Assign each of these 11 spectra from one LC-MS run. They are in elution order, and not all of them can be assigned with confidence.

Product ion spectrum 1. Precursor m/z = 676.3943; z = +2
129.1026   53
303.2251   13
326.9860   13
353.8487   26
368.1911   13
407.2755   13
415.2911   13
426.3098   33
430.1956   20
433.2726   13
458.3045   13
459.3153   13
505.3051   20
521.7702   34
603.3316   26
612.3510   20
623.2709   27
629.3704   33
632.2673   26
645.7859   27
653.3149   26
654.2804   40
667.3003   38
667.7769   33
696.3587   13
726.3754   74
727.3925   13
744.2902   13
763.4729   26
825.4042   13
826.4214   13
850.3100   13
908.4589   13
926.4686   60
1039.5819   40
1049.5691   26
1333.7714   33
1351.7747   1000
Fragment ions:
129.1026 y1-H2O
426.3098 b4
603.3316 b11^2
726.3754 y6
763.4729 b7
908.4589 y8-H2O
926.4686 y8
1039.5819 y9
1049.5691 b10
1351.7747 p
ID: AIKITVHNGDRK
Chance of being right: 99%

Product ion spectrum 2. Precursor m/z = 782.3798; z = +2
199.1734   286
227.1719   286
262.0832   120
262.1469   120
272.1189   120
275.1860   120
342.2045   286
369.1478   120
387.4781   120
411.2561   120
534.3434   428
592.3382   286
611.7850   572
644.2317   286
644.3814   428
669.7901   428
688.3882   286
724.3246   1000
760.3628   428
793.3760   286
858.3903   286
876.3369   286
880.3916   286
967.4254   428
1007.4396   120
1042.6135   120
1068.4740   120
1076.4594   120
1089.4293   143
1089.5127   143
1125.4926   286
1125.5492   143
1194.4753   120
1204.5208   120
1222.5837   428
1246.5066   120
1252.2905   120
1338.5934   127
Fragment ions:
227.1719 b2
262.1469 y2
342.2045 b3
611.7850 y13^2
793.3760 y8
880.3916 y9
967.4254 y10
1068.4740 y11
1125.4926 y12
1204.5208 y13-H2O
ID: LLDPGTSSGNTASTSR
Chance of being right: 90%

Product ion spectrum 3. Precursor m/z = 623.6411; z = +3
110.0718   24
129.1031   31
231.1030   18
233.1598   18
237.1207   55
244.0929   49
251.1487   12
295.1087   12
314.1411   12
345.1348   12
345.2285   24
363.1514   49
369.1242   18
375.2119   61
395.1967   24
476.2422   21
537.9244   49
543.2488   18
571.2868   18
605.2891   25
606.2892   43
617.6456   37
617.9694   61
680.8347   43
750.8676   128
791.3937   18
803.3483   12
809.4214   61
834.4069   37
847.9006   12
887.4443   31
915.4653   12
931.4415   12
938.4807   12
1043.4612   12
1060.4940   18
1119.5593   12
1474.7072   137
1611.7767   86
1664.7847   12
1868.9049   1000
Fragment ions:
110.0718 H immonium
237.1207 y4-NH3^2
395.1967 b4
537.9244 y12^3
617.6456 p-H2O^3
617.9694 p-NH3^3
680.8347 y10^2
803.3483 b7
809.4214 y6
847.9006 b14^2
931.4415 b8
938.4807 y7
1043.4612 b9-NH3
1060.4940 b9
1474.7072 y11
1611.7767 y12
1868.9049 p
ID: SGIHNMYKEYRDVTR
Chance of being right: 99%

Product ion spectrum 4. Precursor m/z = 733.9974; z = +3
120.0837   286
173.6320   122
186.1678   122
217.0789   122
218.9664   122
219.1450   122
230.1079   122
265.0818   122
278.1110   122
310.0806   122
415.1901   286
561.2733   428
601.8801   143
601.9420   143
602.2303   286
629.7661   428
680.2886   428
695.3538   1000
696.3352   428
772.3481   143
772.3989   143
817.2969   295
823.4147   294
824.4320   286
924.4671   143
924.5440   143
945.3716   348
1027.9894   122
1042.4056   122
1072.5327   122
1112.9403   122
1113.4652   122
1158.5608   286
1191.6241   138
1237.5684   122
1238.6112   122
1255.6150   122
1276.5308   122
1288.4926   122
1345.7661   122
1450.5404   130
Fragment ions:
629.7661 b11-H2O^2
680.2886 b12-H2O^2
695.3538 y5
823.4147 y6
924.4671 y7
945.3716 b8
1158.5608 y9
1191.6241 y10-CH4SO
1255.6150 y10
1276.5308 b11
ID: YGHNETDQPSFTQPLM(+15.99)YR
Chance of being right: 90%

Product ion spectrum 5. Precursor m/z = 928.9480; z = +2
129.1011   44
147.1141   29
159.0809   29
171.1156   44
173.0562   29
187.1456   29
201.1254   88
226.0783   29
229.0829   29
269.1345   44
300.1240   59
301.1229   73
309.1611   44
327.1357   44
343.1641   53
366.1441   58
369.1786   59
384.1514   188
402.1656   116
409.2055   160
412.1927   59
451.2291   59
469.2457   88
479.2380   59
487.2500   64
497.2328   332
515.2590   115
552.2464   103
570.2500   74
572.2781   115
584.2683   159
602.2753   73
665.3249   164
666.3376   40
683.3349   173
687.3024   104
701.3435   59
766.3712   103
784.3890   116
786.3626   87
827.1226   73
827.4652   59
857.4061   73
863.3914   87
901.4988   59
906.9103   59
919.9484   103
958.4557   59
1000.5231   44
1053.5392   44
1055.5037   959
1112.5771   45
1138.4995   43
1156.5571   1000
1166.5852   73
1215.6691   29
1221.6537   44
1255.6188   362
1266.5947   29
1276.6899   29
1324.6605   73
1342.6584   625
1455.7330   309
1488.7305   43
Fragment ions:
129.1011 y1-H2O
147.1141 y1
173.0562 b2
201.1254 LS internal
226.0783 b3-H2O
384.1514 b5-H2O
402.1656 b5
409.2055 y3
497.2328 b6-H2O
572.2781 y4
584.2683 b7-H2O
602.2753 b7
683.3349 b8-H2O
687.3024 y5
701.3435 b8
784.3890 b9-H2O
786.3626 y6
857.4061 y7
919.9484 p-H2O^2
958.4557 y8
1053.5392 b12-H2O
1055.5037 y9
1156.5571 y10
1255.6188 y11
1324.6605 y12-H2O
1342.6584 y12
1455.7330 y13
ID: DGAGTLSVTPTAVDYDFK
Chance of being right: 99%

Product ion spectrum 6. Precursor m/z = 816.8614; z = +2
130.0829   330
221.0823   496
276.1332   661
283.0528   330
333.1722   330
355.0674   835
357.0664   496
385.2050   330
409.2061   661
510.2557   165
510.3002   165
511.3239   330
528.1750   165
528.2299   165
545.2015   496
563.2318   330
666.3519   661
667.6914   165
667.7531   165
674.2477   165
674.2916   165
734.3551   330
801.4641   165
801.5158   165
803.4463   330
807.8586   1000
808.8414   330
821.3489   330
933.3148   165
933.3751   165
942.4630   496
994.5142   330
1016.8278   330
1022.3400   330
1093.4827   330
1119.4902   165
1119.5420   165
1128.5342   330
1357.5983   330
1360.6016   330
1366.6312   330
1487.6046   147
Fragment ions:
276.1332 b2
409.2061 y3
545.2015 b5-NH3
666.3519 y6
674.2477 b6-NH3
807.8586 p-H2O^2
942.4630 y8
1128.5342 y10
1357.5983 y12
1487.6046 y13-NH3
ID: QFDNGEFESGLFDK
Chance of being right: 90%

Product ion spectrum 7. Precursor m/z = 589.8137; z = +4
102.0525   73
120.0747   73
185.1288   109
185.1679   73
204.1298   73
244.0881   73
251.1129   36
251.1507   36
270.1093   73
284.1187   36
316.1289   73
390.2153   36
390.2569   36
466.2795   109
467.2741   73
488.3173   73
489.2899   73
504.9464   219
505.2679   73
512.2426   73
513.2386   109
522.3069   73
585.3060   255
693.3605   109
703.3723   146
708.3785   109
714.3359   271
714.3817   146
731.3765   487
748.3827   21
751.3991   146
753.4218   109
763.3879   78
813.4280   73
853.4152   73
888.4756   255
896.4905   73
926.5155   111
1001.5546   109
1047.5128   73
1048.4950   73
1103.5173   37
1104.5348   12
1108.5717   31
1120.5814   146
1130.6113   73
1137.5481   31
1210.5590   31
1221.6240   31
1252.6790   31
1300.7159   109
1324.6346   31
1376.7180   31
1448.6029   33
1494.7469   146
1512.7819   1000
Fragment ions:
185.1288 LA internal
251.1507 IH internal
270.1093 PDG internal
466.2795 y3
585.3060 p-H2O^4
708.3785 y12^2
714.3359 b7-NH3
731.3765 b7
748.3827 y13-NH3^2
751.3991 y6
813.4280 y14^2
888.4756 y7
1001.5546 y8
1130.6113 y9
1300.7159 y11
1494.7469 y13-H2O
1512.7819 y13
ID: FGVLANELPDGIEIHGIDYRK
Chance of being right: 90%

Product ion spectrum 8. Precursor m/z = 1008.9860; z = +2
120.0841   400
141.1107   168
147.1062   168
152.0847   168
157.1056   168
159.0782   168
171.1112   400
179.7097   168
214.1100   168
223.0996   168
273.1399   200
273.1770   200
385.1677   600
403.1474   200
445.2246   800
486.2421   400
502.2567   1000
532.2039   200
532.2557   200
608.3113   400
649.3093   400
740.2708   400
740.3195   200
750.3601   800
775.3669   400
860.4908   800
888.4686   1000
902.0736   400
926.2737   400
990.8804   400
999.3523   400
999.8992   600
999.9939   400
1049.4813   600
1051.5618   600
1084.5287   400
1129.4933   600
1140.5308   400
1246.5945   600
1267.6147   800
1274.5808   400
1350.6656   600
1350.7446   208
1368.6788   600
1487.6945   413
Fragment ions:
385.1677 GPTE internal
445.2246 y4
502.2567 y5
649.3093 y6
750.3601 y7
888.4686 b8
999.9939 p-H2O^2
1129.4933 y10
1267.6147 b11
1350.6656 b12-H2O
1368.6788 b12
ID: RGSVNFNIYSETFGPTEV
Chance of being right: 90%

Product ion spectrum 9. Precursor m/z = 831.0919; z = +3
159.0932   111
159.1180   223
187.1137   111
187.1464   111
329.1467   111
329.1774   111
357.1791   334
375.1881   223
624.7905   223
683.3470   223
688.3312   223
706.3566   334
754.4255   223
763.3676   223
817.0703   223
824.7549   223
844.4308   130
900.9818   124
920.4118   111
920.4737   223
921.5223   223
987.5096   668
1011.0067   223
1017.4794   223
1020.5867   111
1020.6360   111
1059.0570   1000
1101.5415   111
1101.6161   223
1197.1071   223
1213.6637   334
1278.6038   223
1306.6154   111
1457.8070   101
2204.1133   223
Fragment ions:
357.1791 b4-H2O
375.1881 b4
987.5096 y8
1017.4794 b10-H2O
1059.0570 y19^2
1213.6637 y10
1278.6038 b13
2204.1133 y20
ID: VSTSPGYLTEDGALLFSYEVSKK
Chance of being right: 60%

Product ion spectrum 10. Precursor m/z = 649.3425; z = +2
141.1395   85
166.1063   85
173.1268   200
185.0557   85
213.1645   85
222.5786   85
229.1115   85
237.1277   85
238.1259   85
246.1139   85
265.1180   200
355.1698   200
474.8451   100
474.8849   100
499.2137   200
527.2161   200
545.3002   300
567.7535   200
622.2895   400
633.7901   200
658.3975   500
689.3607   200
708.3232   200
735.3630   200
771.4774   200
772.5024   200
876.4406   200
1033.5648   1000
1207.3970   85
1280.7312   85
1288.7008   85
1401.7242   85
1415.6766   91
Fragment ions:
237.1277 a2
265.1180 b2
527.2161 b4
545.3002 y4
622.2895 b5-H2O
658.3975 y5
735.3630 b6-H2O
771.4774 y6
1033.5648 y8
ID: TYDFLLELQR
Chance of being right: 90%

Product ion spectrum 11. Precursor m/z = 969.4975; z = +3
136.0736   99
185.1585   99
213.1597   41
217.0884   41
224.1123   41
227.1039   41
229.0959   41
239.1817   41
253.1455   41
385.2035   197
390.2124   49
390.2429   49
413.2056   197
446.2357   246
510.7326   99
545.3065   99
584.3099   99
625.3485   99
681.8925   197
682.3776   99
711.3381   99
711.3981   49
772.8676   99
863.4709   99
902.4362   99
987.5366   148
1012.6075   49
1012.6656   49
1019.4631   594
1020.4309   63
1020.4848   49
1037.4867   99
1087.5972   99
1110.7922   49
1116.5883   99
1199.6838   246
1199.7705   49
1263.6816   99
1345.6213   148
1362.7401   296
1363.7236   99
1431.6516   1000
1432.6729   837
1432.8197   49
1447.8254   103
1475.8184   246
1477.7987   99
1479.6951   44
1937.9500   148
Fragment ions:
136.0736 Y immonium
213.1597 b2
413.2056 IPSD internal
446.2357 y4
545.3065 y5
772.8676 y14^2
902.4362 y16-NH3^2
1019.4631 y9
1199.6838 b11
1362.7401 b12
1431.6516 y13
1447.8254 a13
1475.8184 b13
ID: VILAESRPGYLYIPSDIPDMMVPSSR
Chance of being right: 90%

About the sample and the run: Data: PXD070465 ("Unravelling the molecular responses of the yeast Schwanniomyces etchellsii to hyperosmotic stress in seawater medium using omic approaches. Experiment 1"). Sample details: organism: Schwanniomyces etchellsii; strain: CECT 11406; material: yeast cells. The proteins had been digested by trypsin. MS instrument: TripleTOF 6600+.